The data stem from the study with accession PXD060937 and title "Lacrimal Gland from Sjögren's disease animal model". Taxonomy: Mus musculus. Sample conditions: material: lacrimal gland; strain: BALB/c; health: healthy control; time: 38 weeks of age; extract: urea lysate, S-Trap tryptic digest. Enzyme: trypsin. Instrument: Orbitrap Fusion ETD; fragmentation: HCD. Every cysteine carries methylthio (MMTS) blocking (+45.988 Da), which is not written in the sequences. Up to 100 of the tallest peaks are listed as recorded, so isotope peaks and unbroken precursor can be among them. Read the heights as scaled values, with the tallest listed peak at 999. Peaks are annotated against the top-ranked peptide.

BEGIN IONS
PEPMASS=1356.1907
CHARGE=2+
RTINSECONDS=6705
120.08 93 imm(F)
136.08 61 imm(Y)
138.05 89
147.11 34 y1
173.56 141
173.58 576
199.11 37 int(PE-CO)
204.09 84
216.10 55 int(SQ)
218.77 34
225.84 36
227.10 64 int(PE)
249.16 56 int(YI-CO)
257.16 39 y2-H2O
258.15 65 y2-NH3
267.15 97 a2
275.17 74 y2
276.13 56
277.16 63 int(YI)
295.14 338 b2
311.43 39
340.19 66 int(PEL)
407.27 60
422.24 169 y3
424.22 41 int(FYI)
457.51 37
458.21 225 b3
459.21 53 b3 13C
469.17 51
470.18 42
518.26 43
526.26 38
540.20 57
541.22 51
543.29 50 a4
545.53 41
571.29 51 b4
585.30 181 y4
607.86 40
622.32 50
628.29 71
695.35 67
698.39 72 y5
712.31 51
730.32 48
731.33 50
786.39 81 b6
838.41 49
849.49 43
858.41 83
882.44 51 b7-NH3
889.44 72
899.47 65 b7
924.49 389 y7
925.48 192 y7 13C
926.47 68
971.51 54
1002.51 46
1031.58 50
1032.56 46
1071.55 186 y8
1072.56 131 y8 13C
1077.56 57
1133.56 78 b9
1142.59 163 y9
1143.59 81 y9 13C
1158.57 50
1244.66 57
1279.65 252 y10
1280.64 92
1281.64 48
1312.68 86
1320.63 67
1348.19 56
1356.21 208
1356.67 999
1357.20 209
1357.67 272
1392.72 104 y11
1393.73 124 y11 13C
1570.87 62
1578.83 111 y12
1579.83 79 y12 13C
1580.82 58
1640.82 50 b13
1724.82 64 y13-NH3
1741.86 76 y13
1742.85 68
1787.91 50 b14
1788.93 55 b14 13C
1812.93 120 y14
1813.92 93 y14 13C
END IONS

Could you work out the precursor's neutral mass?
2710.367 Da, from (m/z − 1.00728) × 2.

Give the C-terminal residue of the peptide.
The residue is lysine (K).

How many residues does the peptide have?
Length: 21 residues.

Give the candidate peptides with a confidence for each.
FFYISQLAYWLHAFPELYFQK
Match confidence: 0.99
Alternatives: none close

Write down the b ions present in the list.
b2, b3, b4, b6, b7, b9, b13 and b14.